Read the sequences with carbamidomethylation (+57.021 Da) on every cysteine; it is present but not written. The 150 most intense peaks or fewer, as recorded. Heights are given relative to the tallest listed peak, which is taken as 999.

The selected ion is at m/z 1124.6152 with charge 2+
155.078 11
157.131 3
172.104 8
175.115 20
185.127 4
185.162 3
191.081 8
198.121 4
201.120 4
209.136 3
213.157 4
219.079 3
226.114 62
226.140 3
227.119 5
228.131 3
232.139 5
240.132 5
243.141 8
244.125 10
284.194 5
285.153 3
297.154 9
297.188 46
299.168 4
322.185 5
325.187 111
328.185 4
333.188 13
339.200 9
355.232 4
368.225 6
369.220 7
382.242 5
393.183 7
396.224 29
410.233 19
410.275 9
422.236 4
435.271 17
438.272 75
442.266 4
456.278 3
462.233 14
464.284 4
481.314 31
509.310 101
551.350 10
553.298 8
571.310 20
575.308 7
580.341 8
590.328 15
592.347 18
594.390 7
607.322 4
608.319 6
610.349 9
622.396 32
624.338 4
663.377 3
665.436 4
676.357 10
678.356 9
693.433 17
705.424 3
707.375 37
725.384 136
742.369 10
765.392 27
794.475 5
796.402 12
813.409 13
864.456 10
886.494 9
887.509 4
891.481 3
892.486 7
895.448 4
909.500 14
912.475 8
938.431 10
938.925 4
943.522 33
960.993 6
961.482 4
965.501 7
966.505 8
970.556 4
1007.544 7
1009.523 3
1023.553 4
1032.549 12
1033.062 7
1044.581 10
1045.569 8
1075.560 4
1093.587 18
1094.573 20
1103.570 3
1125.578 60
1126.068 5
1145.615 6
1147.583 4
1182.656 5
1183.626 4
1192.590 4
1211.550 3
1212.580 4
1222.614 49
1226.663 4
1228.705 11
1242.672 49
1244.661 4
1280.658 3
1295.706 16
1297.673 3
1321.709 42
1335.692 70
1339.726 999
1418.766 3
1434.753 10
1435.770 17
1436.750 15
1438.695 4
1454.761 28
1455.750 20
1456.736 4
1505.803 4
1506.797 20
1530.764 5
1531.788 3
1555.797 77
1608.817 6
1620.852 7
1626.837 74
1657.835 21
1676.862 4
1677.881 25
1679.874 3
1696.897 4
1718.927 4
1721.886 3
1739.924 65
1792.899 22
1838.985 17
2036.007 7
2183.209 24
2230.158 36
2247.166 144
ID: LAPGAVLATDPPTTGPLTIETGR - 99%
PTMs: none
Explained intensity: 56%
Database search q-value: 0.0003
Source protein: Ribosome maturation factor RimM (rimM, A0ABY3Z2J2)
Annotation: [(232.139, "y2"), (333.188, "y3"), (462.233, "y4"), (575.308, "y5"), (676.357, "y6"), (886.494, "y8"), (943.522, "y9"), (1044.581, "y10"), (1145.615, "y11"), (1242.672, "y12"), (1339.726, "y13"), (1454.761, "y14"), (1555.797, "y15"), (1626.837, "y16"), (1739.924, "y17"), (1838.985, "y18"), (1032.549, "y21^2"), (185.127, "b2"), (339.200, "b4"), (509.310, "b6"), (622.396, "b7"), (693.433, "b8"), (794.475, "b9"), (909.500, "b10"), (1321.709, "y13-18"), (1436.750, "y14-18"), (1608.817, "y16-18"), (1721.886, "y17-18"), (1023.553, "y21-18^2"), (891.481, "b10-18"), (481.314, "a6"), (665.436, "a8"), (297.154, "int APGA"), (325.187, "int PGAV"), (438.272, "int PGAVL")]

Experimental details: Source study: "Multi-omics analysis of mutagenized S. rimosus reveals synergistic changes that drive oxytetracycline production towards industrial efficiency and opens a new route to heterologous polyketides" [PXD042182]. Sample organism: Streptomyces rimosus subsp. rimosus. The protease used was trypsin. Spectra from Q Exactive HF. The software merged each recognised isotope cluster into one peak at charge 1.